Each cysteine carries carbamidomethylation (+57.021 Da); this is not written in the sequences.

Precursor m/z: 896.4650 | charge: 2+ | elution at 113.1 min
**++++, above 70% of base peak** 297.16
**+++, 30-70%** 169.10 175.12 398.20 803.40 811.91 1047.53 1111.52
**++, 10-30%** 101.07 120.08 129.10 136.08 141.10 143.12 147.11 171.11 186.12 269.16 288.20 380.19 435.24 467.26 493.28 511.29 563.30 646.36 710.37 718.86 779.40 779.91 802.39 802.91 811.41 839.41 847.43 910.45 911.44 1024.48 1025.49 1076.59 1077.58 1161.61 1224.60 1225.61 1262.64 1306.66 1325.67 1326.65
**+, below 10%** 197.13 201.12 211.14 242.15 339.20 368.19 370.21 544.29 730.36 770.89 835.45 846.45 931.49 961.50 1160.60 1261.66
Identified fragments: y1 +R (175.12), y2 +L (288.20), y3 +M(ox) (435.24), y4 +Q (563.30), y5 +F (710.37), y6 +E (839.41), y7 +A (910.45), y8 +N (1024.48), y9 +S (1111.52), y10 +L (1224.60), y11 +T (1325.67), y14^2 +PAQ (811.41), b2 +VA (171.11), b4 +PA (339.20), b5 +Q (467.26), y7-CH4SO (846.45), y9-CH4SO (1047.53), y11-CH4SO (1261.66), y12-NH3^2 (718.86), y14-CH4SO^2 (779.40), y14-H2O^2 (802.39), a2 (143.12), PAQ internal (297.16), APAQ internal (368.19), PAQT internal (398.20), PAQTL internal (511.29), immonium Q (101.07), immonium F (120.08), y8+i (1025.49)
Best candidate: VAPAQTLSNAEFQM(ox)LR
Confidence: 0.99
Competing matches: none
Theoretical neutral mass: 1790.8985 Da
Backbone bonds with an ion: 13 of 15
Protein match: Carbamoyl-phosphate synthase [ammonia], mitochondrial (CPS1, P31327)
Organism: Homo sapiens
Neutral mass: 1790.915 Da

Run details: The sample was prepared from Homo sapiens. Conditions of this sample: method: Q Exactive, LC-MS/MS. Spectra were acquired by HCD fragmentation.